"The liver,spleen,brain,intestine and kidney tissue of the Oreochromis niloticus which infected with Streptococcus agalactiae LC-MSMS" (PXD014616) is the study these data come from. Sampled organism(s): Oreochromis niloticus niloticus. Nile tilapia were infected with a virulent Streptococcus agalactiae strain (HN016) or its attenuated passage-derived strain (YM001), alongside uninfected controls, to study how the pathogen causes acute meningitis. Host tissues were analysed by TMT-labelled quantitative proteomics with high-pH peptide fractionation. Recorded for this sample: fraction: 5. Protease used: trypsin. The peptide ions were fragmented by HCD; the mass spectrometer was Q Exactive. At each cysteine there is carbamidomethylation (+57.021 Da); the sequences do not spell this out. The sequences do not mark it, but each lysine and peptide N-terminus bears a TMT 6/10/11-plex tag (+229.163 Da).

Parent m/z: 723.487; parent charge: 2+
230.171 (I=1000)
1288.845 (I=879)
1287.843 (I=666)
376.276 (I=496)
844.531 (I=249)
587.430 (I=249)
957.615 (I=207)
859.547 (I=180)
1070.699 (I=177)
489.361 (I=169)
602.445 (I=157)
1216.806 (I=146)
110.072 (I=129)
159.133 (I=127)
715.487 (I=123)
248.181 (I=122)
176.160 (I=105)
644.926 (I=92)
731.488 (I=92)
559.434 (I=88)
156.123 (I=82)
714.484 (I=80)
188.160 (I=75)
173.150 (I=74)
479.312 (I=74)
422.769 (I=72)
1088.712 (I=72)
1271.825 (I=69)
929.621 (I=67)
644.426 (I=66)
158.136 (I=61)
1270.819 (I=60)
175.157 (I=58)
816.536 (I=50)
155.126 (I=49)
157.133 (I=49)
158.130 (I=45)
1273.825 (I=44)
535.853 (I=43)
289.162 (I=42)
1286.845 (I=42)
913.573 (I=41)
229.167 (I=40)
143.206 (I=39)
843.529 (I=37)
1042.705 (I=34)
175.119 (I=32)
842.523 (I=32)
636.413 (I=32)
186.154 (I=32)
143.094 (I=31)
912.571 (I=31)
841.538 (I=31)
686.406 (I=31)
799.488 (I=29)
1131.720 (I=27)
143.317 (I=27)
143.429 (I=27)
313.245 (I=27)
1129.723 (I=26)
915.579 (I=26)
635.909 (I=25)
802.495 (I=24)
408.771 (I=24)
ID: KGAELLK (0.45); KGAEILK (0.45)
The sequence fits with Ile and with Leu.
Fragment ions (best match):
- 230.171: whole tag
- 376.276: y1
- 422.769: b4^2
- 479.312: b5^2
- 489.361: y2
- 535.853: b6^2
- 559.434: a1
- 587.430: b1
- 602.445: y3
- 714.484: precursor-H2O^2
- 715.487: b3
- 731.488: y4
- 816.536: a4
- 841.538: y6-H2O
- 842.523: y6-NH3
- 844.531: b4
- 859.547: y6
- 929.621: a5
- 957.615: b5
- 1042.705: a6
- 1070.699: b6